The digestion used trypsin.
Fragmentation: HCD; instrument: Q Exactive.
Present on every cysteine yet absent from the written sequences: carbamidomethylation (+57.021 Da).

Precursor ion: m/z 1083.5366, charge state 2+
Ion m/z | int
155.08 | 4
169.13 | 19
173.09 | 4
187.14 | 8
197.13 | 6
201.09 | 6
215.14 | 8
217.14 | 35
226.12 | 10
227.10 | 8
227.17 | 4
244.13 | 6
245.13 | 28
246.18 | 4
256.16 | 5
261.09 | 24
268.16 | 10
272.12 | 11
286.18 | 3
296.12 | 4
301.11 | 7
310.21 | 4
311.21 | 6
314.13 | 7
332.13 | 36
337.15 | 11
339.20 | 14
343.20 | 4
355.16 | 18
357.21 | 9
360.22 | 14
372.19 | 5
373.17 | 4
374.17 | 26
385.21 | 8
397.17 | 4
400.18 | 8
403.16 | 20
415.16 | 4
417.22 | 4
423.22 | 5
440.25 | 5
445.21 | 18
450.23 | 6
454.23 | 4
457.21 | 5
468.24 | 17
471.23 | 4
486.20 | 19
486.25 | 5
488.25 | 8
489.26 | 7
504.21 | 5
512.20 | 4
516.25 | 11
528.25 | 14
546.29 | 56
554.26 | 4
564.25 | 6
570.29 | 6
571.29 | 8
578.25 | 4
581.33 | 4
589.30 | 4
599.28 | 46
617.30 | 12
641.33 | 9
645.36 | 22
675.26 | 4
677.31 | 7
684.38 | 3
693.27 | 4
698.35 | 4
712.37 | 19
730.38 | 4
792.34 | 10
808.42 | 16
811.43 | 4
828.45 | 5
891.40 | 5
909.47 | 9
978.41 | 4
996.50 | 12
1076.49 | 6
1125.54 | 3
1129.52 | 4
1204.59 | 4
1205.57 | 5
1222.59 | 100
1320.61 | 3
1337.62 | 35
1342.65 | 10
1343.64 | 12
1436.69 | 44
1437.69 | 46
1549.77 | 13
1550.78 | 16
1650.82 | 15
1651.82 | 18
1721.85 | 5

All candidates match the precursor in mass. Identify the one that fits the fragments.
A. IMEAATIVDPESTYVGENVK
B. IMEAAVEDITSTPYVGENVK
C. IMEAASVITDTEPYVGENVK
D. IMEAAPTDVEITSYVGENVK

Option A: IMEAATIVDPESTYVGENVK. Matches among the b and y ions: 21 for A, 12 for B, 12 for C and 13 for D.

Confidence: 0.99
Fragment ions: 1222.59 is y11; 546.29 is y5; 1437.69 is y13 M+1; 599.28 is b6-H2O; 1436.69 is y13; 332.13 is internal MEA; 1337.62 is y12; 217.14 is a2; 245.13 is b2; 374.17 is b3; 261.09 is internal ME; 645.36 is y6; 403.16 is internal MEAA; 712.37 is b7-H2O; 1651.82 is y15 M+1; 445.21 is b4; 1550.78 is y14 M+1; 808.42 is y7; 1650.82 is y15; 360.22 is y3; 1549.77 is y14; 996.50 is y9; 617.30 is b6; 272.12 is internal EAA; 516.25 is b5; 268.16 is internal ATI-H2O; 226.12 is internal AAT-H2O; 357.21 is internal AATI; 909.47 is y8; 488.25 is a5; 400.18 is internal VGEN; 187.14 is internal TI-CO; 227.10 is internal PE; 215.14 is internal TI; 314.13 is internal PES; 301.11 is internal GEN; 489.26 is y4; 677.31 is internal PESTYV; 201.09 is internal EA; 244.13 is internal AAT; 197.13 is internal TI-H2O; 1721.85 is y16; 1205.57 is y11-NH3; 373.17 is internal EAAT; 1204.59 is y11-H2O; 811.43 is b8-H2O; 343.20 is y3-NH3; 578.25 is internal PESTY; 173.09 is internal AT; 296.12 is internal PES-H2O; 417.22 is a4; 155.08 is internal AT-H2O; 589.30 is a6; 246.18 is y2; 730.38 is b7; 286.18 is internal ATI; 1125.54 is y10